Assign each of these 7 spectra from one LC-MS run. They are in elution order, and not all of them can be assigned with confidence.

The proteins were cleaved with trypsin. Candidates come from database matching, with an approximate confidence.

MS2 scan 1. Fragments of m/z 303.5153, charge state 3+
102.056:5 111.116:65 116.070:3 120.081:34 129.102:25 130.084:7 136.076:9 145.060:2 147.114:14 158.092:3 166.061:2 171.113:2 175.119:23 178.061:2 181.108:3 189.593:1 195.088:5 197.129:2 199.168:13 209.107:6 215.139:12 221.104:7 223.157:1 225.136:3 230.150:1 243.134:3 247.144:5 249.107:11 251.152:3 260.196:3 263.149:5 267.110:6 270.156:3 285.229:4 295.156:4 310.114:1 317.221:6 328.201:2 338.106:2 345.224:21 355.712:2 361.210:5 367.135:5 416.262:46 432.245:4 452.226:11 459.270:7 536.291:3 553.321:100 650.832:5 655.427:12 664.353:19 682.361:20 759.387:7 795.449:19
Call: LLEHIQR [30%]; else LLEHLQR [30%]; else ILEHLQR [30%]
Mass alone cannot separate the I and L versions.
Peak identities (best match): y4 (553.321), y3 (416.262), y1 (175.119), y5 (682.361), y5-18 (664.353), y6 (795.449), int. LE-28 (215.139), int. EH (267.110), E immonium (102.056), b4(2+) (247.144), int. LE (243.134), y1-17 (158.092), int. HI (251.152), y4-17 (536.291), int. HI-28 (223.157)

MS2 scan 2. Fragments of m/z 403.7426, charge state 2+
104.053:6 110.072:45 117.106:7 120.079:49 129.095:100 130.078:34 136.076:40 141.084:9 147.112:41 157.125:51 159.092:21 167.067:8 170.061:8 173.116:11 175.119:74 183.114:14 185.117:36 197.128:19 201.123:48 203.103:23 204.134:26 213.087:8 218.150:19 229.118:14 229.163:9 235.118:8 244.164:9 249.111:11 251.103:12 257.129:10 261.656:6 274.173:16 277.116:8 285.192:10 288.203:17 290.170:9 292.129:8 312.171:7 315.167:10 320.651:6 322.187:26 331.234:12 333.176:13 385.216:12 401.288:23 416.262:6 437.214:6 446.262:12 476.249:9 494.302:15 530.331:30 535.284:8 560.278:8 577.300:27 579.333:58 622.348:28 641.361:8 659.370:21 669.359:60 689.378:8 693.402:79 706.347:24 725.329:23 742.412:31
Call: IAQYLAK [90%]
Formula: C38H63N9O10 | Residues the ladder does not order: none
Peak identities: y6 (693.402), y2-17 (201.123), y1 (147.112), Y immonium (136.076), y5 (622.348), y2 (218.150), y4 (494.302), y3 (331.234), a3 (285.192), b4 (476.249)

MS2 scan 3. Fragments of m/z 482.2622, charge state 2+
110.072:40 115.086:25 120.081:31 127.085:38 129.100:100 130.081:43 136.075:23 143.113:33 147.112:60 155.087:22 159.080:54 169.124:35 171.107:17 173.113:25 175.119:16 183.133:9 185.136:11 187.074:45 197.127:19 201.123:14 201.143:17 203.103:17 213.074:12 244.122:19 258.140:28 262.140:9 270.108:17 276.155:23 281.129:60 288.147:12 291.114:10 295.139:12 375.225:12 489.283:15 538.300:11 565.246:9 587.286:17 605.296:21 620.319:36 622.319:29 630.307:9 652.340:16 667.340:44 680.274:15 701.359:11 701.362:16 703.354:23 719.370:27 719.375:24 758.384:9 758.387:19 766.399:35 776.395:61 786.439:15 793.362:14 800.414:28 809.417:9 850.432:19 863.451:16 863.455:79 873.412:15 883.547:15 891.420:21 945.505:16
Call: LSQM(+15.99)ILDK [75%]; else anything else [25%]
Peak identities: y1 (147.112), y7 (850.432), y7-64 (786.439), b2 (201.123), y3 (375.225), y2 (262.140)

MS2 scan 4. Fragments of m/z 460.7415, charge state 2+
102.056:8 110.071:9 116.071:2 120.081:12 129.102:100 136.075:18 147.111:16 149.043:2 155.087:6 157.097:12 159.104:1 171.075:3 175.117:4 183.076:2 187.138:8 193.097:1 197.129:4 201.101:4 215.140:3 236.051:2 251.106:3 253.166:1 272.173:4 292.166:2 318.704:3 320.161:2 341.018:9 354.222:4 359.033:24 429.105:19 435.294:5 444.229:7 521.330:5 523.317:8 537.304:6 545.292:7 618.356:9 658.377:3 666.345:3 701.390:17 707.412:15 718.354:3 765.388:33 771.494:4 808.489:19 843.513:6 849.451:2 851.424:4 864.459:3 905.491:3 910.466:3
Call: no confident match

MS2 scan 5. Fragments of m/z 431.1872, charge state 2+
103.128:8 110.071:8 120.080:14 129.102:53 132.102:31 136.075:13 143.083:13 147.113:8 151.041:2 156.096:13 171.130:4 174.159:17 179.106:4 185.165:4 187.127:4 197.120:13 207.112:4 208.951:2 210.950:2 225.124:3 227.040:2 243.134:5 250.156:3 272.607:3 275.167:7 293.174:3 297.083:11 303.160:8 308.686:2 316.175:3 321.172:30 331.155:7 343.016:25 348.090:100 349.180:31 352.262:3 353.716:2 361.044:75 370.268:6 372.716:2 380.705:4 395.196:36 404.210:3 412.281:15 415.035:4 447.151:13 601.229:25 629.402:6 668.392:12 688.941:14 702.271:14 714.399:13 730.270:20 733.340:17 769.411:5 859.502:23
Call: not identified

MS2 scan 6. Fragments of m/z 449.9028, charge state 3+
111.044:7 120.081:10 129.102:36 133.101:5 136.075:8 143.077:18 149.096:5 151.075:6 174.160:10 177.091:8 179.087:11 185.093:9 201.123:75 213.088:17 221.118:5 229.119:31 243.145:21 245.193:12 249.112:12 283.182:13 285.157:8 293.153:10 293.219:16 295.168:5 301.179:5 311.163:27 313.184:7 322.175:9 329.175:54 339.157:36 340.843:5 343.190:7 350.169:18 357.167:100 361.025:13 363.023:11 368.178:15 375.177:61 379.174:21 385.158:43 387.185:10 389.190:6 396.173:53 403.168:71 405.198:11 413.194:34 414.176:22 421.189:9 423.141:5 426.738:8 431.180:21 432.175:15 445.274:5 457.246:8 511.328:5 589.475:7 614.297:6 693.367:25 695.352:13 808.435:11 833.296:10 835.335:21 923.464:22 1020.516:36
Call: DLVPDLTHFYK [95%]
Formula: C64H94N14O18 | Residues the ladder does not order: D1-L2, T7-H8, F9-K11
Peak identities: a2 (201.123), y8 (1020.516), y1-18 (129.102), b2 (229.119), y7 (923.464), y5 (695.352), y6 (808.435), y2-17 (293.153), F immonium (120.081), Y immonium (136.075), y3 (457.246), y8(3+) (340.843)

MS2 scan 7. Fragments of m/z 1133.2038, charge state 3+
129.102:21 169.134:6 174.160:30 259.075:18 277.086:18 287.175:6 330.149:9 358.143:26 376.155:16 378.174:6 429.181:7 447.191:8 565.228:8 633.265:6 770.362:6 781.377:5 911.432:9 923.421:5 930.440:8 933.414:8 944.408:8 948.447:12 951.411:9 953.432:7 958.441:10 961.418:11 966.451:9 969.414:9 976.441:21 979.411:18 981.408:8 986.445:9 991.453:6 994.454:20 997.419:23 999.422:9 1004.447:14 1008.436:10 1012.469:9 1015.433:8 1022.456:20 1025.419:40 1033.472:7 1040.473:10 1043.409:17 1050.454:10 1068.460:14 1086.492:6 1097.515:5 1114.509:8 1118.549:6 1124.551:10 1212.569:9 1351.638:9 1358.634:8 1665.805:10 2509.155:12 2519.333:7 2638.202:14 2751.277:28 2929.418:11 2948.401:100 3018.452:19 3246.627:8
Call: no reliable match